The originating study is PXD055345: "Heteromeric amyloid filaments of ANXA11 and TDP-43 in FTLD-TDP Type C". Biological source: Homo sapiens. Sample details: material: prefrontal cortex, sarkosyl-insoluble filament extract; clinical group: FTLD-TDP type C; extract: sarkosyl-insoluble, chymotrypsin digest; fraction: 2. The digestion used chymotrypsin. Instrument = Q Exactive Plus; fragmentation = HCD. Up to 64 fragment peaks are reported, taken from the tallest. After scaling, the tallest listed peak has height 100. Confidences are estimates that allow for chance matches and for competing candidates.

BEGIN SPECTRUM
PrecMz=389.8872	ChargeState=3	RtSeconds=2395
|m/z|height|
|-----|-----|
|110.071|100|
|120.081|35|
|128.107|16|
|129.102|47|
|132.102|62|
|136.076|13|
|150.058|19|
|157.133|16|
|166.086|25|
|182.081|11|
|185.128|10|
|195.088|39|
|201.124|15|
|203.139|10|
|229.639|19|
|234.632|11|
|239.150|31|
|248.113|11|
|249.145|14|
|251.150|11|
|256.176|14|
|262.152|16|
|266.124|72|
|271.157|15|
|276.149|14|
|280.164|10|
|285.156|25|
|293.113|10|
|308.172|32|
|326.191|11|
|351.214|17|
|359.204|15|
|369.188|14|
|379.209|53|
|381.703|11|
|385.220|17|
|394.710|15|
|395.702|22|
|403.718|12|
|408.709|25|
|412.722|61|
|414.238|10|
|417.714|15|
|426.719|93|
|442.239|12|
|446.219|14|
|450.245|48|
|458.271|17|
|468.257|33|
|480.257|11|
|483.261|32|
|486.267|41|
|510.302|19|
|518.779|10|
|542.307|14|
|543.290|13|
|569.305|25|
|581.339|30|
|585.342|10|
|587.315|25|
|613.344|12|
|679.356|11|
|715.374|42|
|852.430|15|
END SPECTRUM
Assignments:
- y1+, 132.102
- y2+, 203.139
- y5+, 510.302
- y6+, 581.339
- b2+, 256.176
- b3+, 385.220
- b4+, 486.267
- b5+, 587.315
- b7+, 715.374
- b8+, 852.430
- b8++, 426.719
- b9++, 483.261
- b10++, 518.779
- y2-H2O+, 185.128
- b2-NH3+, 239.150
- b2-NH3++, 120.081
- b4-H2O+, 468.257
- b4-H2O++, 234.632
- b5-H2O+, 569.305
- b5-H2O++, 285.156
- b8-H2O++, 417.714
- a4+, 458.271
- int(GH), 195.088
- int(HL), 251.150
- int(AGH), 266.124
- int(GHL), 308.172
- int(AGHL), 379.209
- immonium H, 110.071
Interpretation: VRETTAGHLAL
ID confidence: 0.99
Alternative assignments: none found
Monoisotopic mass: 1166.6408 Da
Error: -0.9 ppm
Explained intensity: 59%
Cleavages seen: 9 of 10
Source protein: Solute carrier family 12 member 5 (SLC12A5, Q9H2X9)
Organism: Homo sapiens
Observed mass: 1166.640 Da